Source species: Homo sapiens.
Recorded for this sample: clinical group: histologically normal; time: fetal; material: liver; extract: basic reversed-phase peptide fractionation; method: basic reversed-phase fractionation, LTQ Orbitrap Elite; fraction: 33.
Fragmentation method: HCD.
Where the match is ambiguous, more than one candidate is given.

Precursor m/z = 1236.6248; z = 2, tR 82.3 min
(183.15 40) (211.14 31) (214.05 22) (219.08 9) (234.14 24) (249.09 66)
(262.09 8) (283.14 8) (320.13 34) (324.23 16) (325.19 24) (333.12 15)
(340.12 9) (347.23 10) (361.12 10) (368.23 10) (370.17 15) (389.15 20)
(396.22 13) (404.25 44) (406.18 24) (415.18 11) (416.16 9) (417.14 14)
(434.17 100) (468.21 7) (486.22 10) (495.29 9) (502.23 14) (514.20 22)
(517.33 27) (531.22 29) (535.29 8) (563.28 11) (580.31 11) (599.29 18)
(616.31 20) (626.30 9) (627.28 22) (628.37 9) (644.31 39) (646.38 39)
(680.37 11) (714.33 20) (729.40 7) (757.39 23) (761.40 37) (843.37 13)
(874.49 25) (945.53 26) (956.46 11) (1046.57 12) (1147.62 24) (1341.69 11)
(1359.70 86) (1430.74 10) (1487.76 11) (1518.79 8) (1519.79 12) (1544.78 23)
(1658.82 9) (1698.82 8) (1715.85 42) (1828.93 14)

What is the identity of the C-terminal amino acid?
Lysine [K].

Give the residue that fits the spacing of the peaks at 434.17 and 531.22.
The match is proline (P): gap 97.05, residue mass 97.05.

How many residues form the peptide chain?
Residues: 25.

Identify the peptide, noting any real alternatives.
TM(ox)ANPIIGNGGAPDTTALDELGLSK (99%)

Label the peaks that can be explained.
b4 = 434.17; y13 = 1359.70; b2 = 249.09; y4 = 404.25; y18 = 1715.85; int. PI-28 = 183.15; y6 = 646.38; b6 = 644.31; y7 = 761.40; b3 = 320.13; int. PI = 211.14; b5 = 531.22; y5 = 517.33; y9 = 945.53; y8 = 874.49; y2 = 234.14; a4 = 406.18; y11 = 1147.62; int. NPI = 325.19; b7 = 757.39; y16 = 1544.78; b5-17 = 514.20; b6-17 = 627.28; a6 = 616.31; int. PII = 324.23; int. M(ox)AN = 333.12; b4-64 = 370.17; b4-17 = 417.14; y19 = 1828.93; int. ANPI = 396.22; y10 = 1046.57; int. PDTT = 415.18; b6-64 = 580.31; y15 = 1487.76; y13-18 = 1341.69; int. PDTTA = 486.22; y3 = 347.23; y14 = 1430.74; y6-18 = 628.37; b4-18 = 416.16; int. M(ox)A = 219.08; b6-18 = 626.30; y17 = 1658.82; int. PIIGN = 495.29; y18-17 = 1698.82; int. ANP = 283.14; a7 = 729.40

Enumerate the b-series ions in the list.
b2, b3, b4, b5, b6 and b7.

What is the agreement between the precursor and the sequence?
Calculated m/z: 1236.6180; error: +5.5 ppm.

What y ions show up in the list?
y2, y3, y4, y5, y6, y7, y8, y9, y10, y11, y13, y14, y15, y16, y17, y18 and y19.